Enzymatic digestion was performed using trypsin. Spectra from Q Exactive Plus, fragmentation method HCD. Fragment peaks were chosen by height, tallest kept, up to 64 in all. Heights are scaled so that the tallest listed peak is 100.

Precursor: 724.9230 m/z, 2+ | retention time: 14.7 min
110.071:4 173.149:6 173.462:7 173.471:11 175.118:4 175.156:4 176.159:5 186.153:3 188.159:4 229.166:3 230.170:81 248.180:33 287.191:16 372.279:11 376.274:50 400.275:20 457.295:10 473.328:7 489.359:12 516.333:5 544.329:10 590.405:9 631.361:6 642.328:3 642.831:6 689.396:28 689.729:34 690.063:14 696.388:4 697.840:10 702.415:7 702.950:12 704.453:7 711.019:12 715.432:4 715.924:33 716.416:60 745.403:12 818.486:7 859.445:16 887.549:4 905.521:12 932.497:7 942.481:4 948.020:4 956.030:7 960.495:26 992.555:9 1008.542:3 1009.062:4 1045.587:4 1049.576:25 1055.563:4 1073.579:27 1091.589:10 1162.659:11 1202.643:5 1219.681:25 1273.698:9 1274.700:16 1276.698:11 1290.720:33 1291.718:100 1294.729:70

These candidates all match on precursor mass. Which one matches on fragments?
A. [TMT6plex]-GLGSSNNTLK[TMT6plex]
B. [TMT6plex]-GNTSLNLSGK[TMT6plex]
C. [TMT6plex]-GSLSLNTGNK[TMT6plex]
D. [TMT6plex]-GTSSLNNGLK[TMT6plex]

Result: A, [TMT6plex]-GLGSSNNTLK[TMT6plex]. The counts of b and y ions that match are 18 for A, 4 for B, 4 for C and 7 for D.

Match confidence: 0.99
Annotation: tag ion = 230.170, p-NH3++ = 716.416, y1 = 376.274, p-H2O++ = 715.924, b9 = 1073.579, b8 = 960.495, y8 = 1049.576, b2 = 400.275, b1 = 287.191, b7 = 859.445, b6 = 745.403, y2 = 489.359, y6 = 905.521, y9 = 1162.659, a2 = 372.279, b4 = 544.329, b3 = 457.295, y7 = 992.555, y3 = 590.405, y4 = 704.453, a8 = 932.497, y5 = 818.486, b5 = 631.361, a4 = 516.333, b8-H2O = 942.481, a9 = 1045.587, b9-H2O = 1055.563